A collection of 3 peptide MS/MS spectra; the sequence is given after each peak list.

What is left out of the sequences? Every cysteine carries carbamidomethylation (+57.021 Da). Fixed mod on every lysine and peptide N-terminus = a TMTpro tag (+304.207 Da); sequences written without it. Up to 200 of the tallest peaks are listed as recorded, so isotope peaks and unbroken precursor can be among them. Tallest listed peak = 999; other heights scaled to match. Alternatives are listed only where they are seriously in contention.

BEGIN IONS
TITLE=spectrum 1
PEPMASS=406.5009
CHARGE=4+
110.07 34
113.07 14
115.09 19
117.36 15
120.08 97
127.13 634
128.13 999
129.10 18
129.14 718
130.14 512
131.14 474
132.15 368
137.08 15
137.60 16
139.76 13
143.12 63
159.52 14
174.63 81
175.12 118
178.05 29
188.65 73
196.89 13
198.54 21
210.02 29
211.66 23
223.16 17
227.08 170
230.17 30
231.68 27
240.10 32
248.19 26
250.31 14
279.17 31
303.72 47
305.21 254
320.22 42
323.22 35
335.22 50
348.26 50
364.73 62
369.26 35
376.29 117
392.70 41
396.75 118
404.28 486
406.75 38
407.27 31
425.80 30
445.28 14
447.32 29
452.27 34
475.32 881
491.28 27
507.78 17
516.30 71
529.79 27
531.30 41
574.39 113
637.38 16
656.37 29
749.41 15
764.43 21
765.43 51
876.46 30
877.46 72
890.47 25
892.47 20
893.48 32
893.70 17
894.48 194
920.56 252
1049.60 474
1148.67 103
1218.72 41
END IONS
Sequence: VAVEQANKR (85%)
PTMs: only the fixed ones
Error: -1.0 ppm
Bond coverage: 6 of 8
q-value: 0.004
Matched peaks:
127.13: tag reporter
128.13: tag reporter
129.14: tag reporter
130.14: tag reporter
131.14: tag reporter
132.15: tag reporter
175.12: y1
305.21: intact tag
376.29: a1
396.75: y4++
404.28: b1
447.32: a2
452.27: y5-NH3++
475.32: b2
516.30: y6-H2O++
574.39: b3
920.56: y5
1049.60: y6
1148.67: y7

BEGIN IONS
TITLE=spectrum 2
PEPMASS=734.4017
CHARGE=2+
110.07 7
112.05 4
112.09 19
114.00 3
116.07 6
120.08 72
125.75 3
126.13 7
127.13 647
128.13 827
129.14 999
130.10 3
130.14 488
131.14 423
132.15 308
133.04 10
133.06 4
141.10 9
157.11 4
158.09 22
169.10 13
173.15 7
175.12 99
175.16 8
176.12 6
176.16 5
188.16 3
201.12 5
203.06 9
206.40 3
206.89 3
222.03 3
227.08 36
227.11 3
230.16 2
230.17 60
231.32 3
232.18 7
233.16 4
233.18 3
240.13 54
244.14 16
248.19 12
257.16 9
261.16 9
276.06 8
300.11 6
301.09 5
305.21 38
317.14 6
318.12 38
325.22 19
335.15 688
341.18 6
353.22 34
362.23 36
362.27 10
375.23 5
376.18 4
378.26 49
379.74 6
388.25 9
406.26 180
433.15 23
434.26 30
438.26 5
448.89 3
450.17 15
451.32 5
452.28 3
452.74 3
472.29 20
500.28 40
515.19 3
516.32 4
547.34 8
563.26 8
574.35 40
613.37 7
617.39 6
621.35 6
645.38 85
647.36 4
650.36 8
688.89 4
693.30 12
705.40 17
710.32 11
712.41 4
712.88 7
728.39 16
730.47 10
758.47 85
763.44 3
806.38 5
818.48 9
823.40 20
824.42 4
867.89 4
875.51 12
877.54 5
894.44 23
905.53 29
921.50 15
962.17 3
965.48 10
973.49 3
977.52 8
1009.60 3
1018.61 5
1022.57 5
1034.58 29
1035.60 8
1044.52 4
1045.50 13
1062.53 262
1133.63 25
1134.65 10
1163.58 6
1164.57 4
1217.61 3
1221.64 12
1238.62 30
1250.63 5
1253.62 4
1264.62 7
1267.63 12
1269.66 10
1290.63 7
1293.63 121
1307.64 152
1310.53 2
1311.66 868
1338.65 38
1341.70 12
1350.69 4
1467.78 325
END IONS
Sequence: TPAALFIDCR (99%)
PTMs: only the fixed ones
Error: +0.8 ppm
Bond coverage: 9 of 9
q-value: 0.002
Matched peaks:
112.09: immonium R-NH3
120.08: immonium F
126.13: tag reporter
127.13: tag reporter
128.13: tag reporter
129.14: tag reporter
130.14: tag reporter
131.14: tag reporter
132.15: tag reporter
133.04: immonium C(cam)
141.10: internal PA-CO
157.11: y1-H2O
158.09: y1-NH3
169.10: internal PA
175.12: y1
176.12: y1 isotope
233.16: internal LF-CO
240.13: internal PAA
261.16: internal LF
276.06: internal DC
305.21: intact tag
317.14: y2-H2O
318.12: y2-NH3
335.15: y2
353.22: internal PAAL
376.18: internal FID
378.26: a1
406.26: b1
433.15: y3-NH3
450.17: y3
500.28: internal PAALF
563.26: y4
574.35: b3
613.37: internal PAALFI
617.39: a4
645.38: b4
693.30: y5-NH3
710.32: y5
730.47: a5
758.47: b5
806.38: y6-NH3
823.40: y6
877.54: a6
894.44: y7
905.53: b6
965.48: y8
1018.61: b7
1044.52: y9-H2O
1045.50: y9-NH3
1062.53: y9
1133.63: b8
1467.78: prec

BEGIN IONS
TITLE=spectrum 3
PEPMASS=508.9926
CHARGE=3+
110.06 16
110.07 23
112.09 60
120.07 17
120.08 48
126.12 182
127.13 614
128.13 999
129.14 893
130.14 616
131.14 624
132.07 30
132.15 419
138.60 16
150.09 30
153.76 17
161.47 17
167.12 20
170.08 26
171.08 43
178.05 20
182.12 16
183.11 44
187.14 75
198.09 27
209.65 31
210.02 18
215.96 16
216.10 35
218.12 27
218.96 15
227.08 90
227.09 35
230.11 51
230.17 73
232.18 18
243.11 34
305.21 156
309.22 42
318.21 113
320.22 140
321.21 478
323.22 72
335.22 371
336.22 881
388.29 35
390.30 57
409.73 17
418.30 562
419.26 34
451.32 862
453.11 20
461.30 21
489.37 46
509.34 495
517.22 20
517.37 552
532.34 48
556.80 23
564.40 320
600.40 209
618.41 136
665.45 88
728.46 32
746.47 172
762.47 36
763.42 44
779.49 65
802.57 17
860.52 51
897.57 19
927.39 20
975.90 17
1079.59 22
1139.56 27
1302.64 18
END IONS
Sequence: LVTQNTLK (99%)
PTMs: only the fixed ones
Error: +1.8 ppm
Bond coverage: 7 of 7
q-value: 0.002
Matched peaks:
126.12: tag reporter
127.13: tag reporter
128.13: tag reporter
129.14: tag reporter
130.14: tag reporter
131.14: tag reporter
132.15: tag reporter
198.09: internal NT-H2O
216.10: internal NT
230.11: internal TQ
243.11: internal QN
305.21: intact tag
390.30: a1
418.30: b1
451.32: y1
489.37: a2
517.37: b2
564.40: y2
600.40: b3-H2O
618.41: b3
665.45: y3
728.46: b4-H2O
746.47: b4
762.47: y4-NH3
779.49: y4
860.52: b5

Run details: Proteins were cut into peptides with trypsin. Analysis was carried out on Orbitrap Exploris 480. Fragment peaks have been charge-reduced to 1+ wherever their charge could be determined.